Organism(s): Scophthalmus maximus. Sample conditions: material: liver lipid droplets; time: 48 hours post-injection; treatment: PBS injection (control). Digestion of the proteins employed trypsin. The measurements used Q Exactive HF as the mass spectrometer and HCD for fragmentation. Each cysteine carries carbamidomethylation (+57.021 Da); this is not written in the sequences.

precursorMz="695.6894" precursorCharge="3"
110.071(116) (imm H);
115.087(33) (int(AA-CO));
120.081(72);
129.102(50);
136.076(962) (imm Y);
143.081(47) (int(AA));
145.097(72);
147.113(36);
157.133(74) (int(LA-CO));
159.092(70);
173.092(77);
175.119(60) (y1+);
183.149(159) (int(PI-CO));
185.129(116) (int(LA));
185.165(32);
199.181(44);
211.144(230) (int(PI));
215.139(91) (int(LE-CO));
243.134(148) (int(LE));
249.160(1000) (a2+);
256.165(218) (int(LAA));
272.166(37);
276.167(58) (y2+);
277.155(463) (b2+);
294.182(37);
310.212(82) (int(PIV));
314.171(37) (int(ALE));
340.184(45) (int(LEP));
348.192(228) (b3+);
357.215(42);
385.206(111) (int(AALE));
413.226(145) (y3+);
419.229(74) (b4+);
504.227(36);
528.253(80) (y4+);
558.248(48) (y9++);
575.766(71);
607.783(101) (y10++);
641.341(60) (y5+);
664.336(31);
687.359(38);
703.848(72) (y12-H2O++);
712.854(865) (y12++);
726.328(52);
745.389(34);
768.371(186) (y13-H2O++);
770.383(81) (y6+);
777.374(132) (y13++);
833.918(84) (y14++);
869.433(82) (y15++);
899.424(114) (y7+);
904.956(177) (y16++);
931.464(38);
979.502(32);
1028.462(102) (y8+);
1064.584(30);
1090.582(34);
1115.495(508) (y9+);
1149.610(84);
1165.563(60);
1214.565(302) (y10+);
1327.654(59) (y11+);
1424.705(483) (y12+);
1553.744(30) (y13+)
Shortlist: {"YLAALEPIVSEEELDHTR": "very strong, 99%"}
Monoisotopic mass: 2084.0426 Da; Explained intensity: 88%; Cleavages seen: 16 of 17; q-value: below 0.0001; Residues whose order the peaks leave open: Y1-L2